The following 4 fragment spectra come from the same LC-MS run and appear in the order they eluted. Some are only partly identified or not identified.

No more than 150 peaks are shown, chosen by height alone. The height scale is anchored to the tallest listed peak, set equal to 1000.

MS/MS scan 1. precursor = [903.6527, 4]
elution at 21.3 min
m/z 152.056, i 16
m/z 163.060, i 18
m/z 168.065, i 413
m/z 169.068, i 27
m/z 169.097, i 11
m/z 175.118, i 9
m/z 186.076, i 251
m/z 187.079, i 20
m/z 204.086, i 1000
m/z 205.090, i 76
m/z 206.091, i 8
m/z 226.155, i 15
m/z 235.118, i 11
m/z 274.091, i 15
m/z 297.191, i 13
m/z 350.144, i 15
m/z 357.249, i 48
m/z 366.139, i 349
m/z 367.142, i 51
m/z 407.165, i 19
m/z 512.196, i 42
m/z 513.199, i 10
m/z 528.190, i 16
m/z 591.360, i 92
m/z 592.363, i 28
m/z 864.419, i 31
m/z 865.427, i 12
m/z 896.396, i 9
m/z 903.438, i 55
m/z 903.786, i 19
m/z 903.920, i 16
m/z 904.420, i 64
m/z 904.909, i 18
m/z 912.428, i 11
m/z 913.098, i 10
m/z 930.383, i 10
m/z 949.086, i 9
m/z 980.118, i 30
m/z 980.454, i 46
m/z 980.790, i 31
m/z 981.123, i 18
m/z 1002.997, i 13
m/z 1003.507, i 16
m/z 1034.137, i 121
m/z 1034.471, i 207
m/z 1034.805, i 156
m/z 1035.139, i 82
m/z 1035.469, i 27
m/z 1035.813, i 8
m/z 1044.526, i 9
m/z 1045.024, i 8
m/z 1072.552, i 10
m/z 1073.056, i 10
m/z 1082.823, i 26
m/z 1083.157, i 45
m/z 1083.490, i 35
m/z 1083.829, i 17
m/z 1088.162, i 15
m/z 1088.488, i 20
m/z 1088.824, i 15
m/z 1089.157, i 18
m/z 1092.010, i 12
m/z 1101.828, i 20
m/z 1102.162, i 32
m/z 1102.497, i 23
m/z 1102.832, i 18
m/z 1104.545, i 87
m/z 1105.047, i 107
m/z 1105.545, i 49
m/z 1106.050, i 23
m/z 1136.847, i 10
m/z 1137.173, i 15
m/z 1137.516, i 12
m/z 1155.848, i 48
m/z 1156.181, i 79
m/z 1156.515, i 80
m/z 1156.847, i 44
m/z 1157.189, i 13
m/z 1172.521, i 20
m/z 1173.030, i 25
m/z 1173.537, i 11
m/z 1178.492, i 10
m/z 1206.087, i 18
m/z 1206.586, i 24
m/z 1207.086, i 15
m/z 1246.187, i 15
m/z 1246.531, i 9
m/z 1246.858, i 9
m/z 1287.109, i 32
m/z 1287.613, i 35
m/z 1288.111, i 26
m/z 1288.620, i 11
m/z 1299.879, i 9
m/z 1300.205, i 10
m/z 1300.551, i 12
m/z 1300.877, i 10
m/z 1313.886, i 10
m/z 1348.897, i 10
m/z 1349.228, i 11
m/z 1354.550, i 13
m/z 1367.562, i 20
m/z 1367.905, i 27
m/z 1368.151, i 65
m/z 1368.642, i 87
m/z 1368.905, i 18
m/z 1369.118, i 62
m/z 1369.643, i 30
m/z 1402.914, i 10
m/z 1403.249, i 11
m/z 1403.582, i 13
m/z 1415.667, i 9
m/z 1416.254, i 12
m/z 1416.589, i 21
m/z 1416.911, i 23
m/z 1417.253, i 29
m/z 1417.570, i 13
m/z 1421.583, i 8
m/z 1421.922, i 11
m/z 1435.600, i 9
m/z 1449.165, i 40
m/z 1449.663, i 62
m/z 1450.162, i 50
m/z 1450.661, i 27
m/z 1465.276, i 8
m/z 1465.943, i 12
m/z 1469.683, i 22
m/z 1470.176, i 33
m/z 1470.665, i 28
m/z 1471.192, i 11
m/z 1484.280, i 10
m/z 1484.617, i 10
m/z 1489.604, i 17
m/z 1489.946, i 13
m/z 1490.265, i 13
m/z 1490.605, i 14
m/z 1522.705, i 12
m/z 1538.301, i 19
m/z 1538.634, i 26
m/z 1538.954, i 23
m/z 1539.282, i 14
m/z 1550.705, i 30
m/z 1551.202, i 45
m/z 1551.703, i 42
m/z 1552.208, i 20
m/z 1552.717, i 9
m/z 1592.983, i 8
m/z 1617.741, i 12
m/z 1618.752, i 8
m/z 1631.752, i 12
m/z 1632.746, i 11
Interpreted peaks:
168.07 → HexNAc-2H2O oxonium
169.07 → HexNAc-2H2O oxonium isotope
169.10 → b2
186.08 → HexNAc-H2O oxonium
187.08 → HexNAc-H2O oxonium isotope
204.09 → HexNAc oxonium
205.09 → HexNAc oxonium isotope
206.09 → HexNAc oxonium 2nd isotope
226.16 → internal PK
235.12 → internal PH
297.19 → b3
350.14 → internal DPH
357.25 → y3
366.14 → HexHexNAc oxonium
367.14 → HexHexNAc oxonium isotope
512.20 → HexHexNAcFuc oxonium
513.20 → HexHexNAcFuc oxonium isotope
528.19 → Hex2HexNAc oxonium
591.36 → y5
592.36 → y5 isotope
864.42 → b16-H2O++
912.43 → Y4+++
1003.00 → Y0++
1003.51 → Y0++ isotope
1104.55 → Y1++
1105.05 → Y1++ isotope
1105.55 → Y1++ 2nd isotope
1106.05 → Y1++ 3rd isotope
1206.09 → Y2++
1206.59 → Y2++ isotope
1207.09 → Y2++ 2nd isotope
1287.11 → Y3++
1287.61 → Y3++ isotope
1288.11 → Y3++ 2nd isotope
1288.62 → Y3++ 3rd isotope
1368.15 → Y4++
1368.64 → Y4++ isotope
1449.17 → Y5++
1449.66 → Y5++ isotope
1450.16 → Y5++ 2nd isotope
1450.66 → Y5++ 3rd isotope
1631.75 → b15-NH3
1632.75 → b15-NH3 isotope
Candidates:
- APKPVEM(+15.99)VEN(+1606.59)STDPHPIK | fairly high, 90%
Chemical formula: C149H243N27O73S
Precursor error: -1.0 ppm
Bond coverage: 4 of 17
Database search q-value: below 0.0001

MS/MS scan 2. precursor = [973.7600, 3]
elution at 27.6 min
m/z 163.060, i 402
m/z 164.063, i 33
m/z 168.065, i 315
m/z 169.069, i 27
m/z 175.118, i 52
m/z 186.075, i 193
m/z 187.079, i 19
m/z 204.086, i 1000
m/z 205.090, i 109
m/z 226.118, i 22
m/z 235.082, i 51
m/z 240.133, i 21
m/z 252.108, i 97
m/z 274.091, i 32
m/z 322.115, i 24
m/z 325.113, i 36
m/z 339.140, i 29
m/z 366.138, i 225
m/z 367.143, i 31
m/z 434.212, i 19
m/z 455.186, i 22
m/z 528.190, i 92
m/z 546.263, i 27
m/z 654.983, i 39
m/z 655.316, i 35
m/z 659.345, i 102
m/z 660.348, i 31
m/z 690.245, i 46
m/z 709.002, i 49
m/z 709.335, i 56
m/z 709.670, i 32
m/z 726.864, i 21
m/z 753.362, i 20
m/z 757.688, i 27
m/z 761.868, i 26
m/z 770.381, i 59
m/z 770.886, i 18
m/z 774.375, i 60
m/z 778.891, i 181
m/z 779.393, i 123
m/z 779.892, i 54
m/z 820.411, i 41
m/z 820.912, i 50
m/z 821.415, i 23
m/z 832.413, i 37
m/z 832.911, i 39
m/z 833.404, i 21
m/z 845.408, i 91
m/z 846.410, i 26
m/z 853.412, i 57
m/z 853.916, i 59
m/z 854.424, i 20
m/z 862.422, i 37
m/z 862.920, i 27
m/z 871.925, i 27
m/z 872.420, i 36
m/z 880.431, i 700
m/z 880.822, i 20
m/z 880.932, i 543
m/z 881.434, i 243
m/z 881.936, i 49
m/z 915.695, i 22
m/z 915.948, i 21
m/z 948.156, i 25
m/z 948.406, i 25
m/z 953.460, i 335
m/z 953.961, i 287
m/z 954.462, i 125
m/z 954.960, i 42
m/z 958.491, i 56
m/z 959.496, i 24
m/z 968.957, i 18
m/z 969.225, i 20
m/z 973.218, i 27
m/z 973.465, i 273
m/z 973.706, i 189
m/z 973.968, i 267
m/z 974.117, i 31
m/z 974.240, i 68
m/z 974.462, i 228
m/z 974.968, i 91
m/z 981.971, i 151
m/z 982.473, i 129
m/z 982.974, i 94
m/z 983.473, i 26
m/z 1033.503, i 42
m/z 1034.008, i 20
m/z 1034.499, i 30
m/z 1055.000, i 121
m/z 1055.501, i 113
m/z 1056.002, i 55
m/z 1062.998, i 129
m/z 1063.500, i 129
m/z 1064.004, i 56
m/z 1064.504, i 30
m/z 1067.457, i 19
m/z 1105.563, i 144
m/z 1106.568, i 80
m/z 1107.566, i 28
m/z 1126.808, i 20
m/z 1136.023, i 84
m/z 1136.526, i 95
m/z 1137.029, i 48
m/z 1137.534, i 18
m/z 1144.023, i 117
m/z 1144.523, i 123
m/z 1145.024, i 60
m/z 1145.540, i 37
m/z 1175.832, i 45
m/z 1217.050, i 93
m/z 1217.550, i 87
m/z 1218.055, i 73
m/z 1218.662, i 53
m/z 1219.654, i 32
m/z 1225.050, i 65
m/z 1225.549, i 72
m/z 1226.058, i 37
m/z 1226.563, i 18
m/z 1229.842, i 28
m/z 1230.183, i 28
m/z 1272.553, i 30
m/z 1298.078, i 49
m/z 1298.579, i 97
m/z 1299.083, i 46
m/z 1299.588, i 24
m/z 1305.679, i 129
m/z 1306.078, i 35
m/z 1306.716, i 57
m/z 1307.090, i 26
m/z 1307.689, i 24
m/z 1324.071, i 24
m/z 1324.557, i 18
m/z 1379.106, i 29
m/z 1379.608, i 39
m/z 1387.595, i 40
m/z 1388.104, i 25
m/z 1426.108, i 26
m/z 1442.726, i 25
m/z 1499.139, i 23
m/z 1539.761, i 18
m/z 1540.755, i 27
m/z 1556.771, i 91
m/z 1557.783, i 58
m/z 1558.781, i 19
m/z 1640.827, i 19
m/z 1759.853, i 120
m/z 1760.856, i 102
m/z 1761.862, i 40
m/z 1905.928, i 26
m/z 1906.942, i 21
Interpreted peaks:
168.07 → HexNAc-2H2O oxonium
169.07 → HexNAc-2H2O oxonium isotope
175.12 → y1
186.08 → HexNAc-H2O oxonium
187.08 → HexNAc-H2O oxonium isotope
204.09 → HexNAc oxonium
205.09 → HexNAc oxonium isotope
235.08 → b2-NH3
252.11 → b2
322.12 → b3-NH3
339.14 → b3
366.14 → HexHexNAc oxonium
367.14 → HexHexNAc oxonium isotope
434.21 → b4-H2O
528.19 → Hex2HexNAc oxonium
546.26 → y4
654.98 → Y2+++
655.32 → Y2+++ isotope
659.35 → y5
660.35 → y5 isotope
709.00 → Y3+++
709.34 → Y3+++ isotope
709.67 → Y3+++ 2nd isotope
774.38 → y6
778.89 → Y0++
779.39 → Y0++ isotope
779.89 → Y0++ 2nd isotope
845.41 → y7
846.41 → y7 isotope
880.43 → b8-H2O
881.43 → b8-H2O isotope
953.46 → Y1+Fuc++
953.96 → Y1+Fuc++ isotope
954.46 → Y1+Fuc++ 2nd isotope
954.96 → Y1+Fuc++ 3rd isotope
958.49 → y8
959.50 → y8 isotope
981.97 → Y2++
982.47 → Y2++ isotope
982.97 → Y2++ 2nd isotope
983.47 → Y2++ 3rd isotope
1055.00 → Y2+Fuc++
1055.50 → Y2+Fuc++ isotope
1056.00 → Y2+Fuc++ 2nd isotope
1063.00 → Y3++
1063.50 → Y3++ isotope
1064.00 → Y3++ 2nd isotope
1064.50 → Y3++ 3rd isotope
1105.56 → y9
1106.57 → y9 isotope
1107.57 → y9 2nd isotope
1144.02 → Y4++
1144.52 → Y4++ isotope
1145.02 → Y4++ 2nd isotope
1225.05 → Y5++
1225.55 → Y5++ isotope
1226.06 → Y5++ 2nd isotope
1226.56 → Y5++ 3rd isotope
1305.68 → y11
1442.73 → y12
1556.77 → Y0
1557.78 → Y0 isotope
1558.78 → Y0 2nd isotope
1759.85 → Y1
1760.86 → Y1 isotope
1761.86 → Y1 2nd isotope
1905.93 → Y1+Fuc
1906.94 → Y1+Fuc isotope
Candidates:
- NHSIFLADINQER plus an N-glycan near 1362 Da; its composition is open | fairly high, 90%

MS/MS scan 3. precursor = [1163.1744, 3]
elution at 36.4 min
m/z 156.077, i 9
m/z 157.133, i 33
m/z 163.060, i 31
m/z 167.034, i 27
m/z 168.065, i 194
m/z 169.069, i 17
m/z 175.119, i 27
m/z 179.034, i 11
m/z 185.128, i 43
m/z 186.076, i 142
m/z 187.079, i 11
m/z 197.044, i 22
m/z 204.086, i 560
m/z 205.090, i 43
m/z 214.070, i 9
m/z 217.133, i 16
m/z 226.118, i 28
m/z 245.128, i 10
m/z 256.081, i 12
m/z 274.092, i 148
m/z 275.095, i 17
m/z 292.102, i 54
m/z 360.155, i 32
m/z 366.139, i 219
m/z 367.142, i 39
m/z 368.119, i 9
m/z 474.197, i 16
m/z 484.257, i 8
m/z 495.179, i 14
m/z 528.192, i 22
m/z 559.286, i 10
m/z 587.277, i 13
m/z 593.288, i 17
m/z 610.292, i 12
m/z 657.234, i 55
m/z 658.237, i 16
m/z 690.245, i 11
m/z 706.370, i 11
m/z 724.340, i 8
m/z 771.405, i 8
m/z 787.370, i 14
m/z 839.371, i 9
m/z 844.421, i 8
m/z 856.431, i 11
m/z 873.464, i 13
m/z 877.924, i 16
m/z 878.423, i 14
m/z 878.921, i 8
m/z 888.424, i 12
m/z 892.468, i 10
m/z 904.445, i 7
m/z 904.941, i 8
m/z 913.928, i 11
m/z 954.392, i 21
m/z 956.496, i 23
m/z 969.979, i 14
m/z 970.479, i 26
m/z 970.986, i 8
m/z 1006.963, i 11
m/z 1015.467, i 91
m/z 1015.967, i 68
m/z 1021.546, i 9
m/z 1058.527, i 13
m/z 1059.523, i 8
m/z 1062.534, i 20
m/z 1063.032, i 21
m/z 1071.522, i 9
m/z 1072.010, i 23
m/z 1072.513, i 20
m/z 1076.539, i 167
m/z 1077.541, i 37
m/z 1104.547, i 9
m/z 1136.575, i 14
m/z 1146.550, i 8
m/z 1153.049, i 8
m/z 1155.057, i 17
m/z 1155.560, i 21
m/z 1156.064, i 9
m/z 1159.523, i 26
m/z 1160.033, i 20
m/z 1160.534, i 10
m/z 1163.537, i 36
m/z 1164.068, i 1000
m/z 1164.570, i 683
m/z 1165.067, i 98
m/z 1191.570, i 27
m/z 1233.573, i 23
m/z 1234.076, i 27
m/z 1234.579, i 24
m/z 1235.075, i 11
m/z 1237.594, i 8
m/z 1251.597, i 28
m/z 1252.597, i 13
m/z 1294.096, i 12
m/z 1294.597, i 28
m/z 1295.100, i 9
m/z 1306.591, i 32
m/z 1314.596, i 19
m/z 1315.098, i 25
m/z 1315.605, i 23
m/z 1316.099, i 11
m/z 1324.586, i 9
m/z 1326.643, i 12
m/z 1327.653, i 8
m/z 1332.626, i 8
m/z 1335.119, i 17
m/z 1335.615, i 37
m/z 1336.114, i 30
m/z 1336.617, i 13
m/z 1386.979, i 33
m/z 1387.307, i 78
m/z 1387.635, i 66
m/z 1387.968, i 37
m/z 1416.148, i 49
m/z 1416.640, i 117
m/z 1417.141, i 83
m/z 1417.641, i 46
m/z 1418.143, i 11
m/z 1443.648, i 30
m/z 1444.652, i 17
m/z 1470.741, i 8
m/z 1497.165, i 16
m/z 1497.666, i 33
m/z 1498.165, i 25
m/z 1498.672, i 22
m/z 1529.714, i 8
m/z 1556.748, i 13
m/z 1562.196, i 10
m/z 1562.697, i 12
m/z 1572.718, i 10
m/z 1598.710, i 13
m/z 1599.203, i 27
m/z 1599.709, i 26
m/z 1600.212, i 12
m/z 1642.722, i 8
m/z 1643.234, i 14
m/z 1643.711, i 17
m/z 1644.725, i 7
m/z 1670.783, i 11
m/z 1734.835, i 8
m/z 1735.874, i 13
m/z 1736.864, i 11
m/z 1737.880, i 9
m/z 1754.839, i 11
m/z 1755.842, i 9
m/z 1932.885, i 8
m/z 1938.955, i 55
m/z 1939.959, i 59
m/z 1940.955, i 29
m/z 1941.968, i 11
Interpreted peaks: none
Candidates: unassigned

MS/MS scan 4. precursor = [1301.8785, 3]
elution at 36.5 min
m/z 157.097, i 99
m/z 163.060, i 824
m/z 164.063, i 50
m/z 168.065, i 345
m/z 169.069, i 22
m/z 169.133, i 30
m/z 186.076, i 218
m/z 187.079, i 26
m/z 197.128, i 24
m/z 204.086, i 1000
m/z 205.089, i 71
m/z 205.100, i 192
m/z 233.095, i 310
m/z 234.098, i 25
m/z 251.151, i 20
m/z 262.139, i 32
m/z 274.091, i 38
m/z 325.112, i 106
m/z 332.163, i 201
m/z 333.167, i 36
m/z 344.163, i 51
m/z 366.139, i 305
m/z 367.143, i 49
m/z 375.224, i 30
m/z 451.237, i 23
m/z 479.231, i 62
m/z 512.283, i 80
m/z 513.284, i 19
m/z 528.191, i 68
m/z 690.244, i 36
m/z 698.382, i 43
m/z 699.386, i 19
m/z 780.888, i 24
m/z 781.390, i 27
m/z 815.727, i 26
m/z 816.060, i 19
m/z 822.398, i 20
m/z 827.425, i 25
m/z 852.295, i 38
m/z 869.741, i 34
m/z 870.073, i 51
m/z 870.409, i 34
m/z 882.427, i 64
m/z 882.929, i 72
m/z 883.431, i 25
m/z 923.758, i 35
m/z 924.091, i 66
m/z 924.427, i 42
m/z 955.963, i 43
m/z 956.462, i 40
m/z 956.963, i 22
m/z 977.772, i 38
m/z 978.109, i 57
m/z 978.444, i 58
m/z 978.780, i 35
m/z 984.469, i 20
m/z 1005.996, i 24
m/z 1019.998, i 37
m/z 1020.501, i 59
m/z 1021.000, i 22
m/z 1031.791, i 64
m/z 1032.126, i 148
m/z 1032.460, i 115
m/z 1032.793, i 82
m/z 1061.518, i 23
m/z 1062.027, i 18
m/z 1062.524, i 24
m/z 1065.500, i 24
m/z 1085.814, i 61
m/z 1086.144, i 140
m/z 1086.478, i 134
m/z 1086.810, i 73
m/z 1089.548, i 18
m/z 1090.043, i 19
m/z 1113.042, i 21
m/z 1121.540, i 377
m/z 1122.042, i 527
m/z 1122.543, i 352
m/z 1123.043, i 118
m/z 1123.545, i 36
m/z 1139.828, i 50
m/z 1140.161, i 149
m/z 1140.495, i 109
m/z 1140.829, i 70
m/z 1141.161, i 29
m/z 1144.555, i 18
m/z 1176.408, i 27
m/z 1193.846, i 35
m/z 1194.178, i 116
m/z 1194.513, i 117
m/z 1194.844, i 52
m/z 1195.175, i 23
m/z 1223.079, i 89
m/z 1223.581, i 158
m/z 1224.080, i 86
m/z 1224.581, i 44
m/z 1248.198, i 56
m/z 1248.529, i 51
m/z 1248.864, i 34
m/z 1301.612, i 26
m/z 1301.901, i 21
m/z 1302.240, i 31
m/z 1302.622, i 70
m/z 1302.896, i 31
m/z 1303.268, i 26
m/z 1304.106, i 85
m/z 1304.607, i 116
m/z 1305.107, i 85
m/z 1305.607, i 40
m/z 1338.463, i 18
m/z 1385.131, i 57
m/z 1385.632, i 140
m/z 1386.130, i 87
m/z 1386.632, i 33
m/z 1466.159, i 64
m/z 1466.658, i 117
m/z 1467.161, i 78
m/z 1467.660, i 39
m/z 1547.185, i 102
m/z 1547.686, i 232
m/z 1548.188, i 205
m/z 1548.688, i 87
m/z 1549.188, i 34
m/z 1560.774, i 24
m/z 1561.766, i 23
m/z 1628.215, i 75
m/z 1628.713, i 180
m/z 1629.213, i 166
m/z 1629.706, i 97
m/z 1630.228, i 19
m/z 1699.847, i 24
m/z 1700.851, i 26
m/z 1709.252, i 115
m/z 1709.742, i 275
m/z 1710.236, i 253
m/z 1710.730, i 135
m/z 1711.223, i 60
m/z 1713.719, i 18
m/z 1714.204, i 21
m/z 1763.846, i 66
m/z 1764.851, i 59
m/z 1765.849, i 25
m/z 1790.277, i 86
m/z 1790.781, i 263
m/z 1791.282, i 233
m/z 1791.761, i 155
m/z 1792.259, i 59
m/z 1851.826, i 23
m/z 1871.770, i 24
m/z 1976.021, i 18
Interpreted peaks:
168.07 → HexNAc-2H2O oxonium
169.07 → HexNAc-2H2O oxonium isotope
169.13 → internal PV-CO
186.08 → HexNAc-H2O oxonium
187.08 → HexNAc-H2O oxonium isotope
197.13 → internal PV
204.09 → HexNAc oxonium
205.09 → HexNAc oxonium isotope
205.10 → a2
233.10 → b2
234.10 → b2 isotope
251.15 → internal HI
262.14 → y2
332.16 → b3
333.17 → b3 isotope
344.16 → internal PVM(+15.99)
366.14 → HexHexNAc oxonium
367.14 → HexHexNAc oxonium isotope
375.22 → y3
451.24 → a4
479.23 → b4
512.28 → y4
513.28 → y4 isotope
528.19 → Hex2HexNAc oxonium
698.38 → y6
699.39 → y6 isotope
780.89 → y13++
781.39 → y13++ isotope
815.73 → Y2+++
816.06 → Y2+++ isotope
822.40 → b7
827.43 → y7
869.74 → Y3+++
870.07 → Y3+++ isotope
870.41 → Y3+++ 2nd isotope
923.76 → Y4+++
924.09 → Y4+++ isotope
924.43 → Y4+++ 2nd isotope
977.77 → Y5+++
978.11 → Y5+++ isotope
978.44 → Y5+++ 2nd isotope
978.78 → Y5+++ 3rd isotope
1020.00 → Y0++
1020.50 → Y0++ isotope
1021.00 → Y0++ 2nd isotope
1121.54 → Y1++
1122.04 → Y1++ isotope
1122.54 → Y1++ 2nd isotope
1123.04 → Y1++ 3rd isotope
1223.08 → Y2++
1223.58 → Y2++ isotope
1224.08 → Y2++ 2nd isotope
1224.58 → Y2++ 3rd isotope
1304.11 → Y3++
1304.61 → Y3++ isotope
1305.11 → Y3++ 2nd isotope
1305.61 → Y3++ 3rd isotope
1385.13 → Y4++
1385.63 → Y4++ isotope
1386.13 → Y4++ 2nd isotope
1386.63 → Y4++ 3rd isotope
1466.16 → Y5++
1466.66 → Y5++ isotope
1467.16 → Y5++ 2nd isotope
1467.66 → Y5++ 3rd isotope
1560.77 → y13
1561.77 → y13 isotope
Candidates:
- TMVFPVM(+15.99)YLNESVHIDK carrying about 1865 Da of N-glycan of unsettled composition | fairly high, 90%

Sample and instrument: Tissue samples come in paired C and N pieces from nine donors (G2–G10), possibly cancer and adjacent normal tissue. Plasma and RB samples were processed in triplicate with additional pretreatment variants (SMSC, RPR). Digested with trypsin. Tandem mass spectra were obtained by HCD.